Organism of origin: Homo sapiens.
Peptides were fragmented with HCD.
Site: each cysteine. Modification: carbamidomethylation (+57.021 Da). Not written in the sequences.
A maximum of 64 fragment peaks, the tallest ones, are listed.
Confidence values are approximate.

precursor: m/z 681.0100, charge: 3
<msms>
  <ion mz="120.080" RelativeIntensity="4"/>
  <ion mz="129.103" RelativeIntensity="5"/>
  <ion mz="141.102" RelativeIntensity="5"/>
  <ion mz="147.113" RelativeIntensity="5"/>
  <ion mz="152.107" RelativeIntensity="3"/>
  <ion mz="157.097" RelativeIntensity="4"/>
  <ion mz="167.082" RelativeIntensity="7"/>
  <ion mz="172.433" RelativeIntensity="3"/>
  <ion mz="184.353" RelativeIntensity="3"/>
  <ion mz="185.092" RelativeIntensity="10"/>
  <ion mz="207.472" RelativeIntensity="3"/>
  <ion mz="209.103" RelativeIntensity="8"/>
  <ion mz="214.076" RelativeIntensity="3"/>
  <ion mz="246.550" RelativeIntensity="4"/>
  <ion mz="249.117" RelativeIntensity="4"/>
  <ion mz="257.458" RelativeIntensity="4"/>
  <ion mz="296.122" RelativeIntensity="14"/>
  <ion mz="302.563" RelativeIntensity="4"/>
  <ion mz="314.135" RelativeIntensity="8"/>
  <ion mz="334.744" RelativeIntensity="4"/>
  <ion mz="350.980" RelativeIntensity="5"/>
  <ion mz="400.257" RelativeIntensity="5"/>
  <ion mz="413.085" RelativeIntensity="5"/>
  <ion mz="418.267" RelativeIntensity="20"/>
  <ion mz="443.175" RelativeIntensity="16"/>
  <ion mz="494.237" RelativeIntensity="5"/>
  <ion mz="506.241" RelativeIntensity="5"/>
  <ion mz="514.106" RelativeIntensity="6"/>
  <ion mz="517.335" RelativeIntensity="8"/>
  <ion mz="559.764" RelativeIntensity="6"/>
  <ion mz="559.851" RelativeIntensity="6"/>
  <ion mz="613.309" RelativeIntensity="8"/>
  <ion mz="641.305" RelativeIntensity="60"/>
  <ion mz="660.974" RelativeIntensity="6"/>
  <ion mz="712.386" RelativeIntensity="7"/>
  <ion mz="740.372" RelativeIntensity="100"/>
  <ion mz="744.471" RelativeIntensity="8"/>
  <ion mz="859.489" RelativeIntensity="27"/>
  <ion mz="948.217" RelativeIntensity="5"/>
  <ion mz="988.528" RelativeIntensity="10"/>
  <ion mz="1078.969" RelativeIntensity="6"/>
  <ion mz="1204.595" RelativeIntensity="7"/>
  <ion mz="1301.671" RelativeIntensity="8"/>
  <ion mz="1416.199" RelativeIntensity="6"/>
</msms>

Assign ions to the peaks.
147.113 -> y1 +K, 418.267 -> y4 +GTL, 517.335 -> y5 +V, 744.471 -> y7 +NL, 859.489 -> y8 +N[Deamidated], 988.528 -> y9 +E, 1204.595 -> y11 +SE, 1301.671 -> y12 +P, 209.103 -> b2 +AH, 494.237 -> b5 +AVD, 641.305 -> b6 +F, 740.372 -> b7 +V, 129.103 -> y1-H2O, 400.257 -> y4-H2O, 613.309 -> a6, 157.097 -> int. VG, 167.082 -> int. PS-H2O, 185.092 -> int. PS, 296.122 -> int. PSE-H2O, 314.135 -> int. PSE, 443.175 -> int. PSEE, 120.080 -> imm. F

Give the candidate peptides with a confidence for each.
AHAVDFVPSEEN[Deamidated]NLVGTLK (prob. 90%); AHAVDFVPSEENN[Deamidated]LVGTLK (prob. 10%)

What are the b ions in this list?
b2, b5, b6 and b7.

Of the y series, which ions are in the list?
y1, y4, y5, y7, y8, y9, y11 and y12.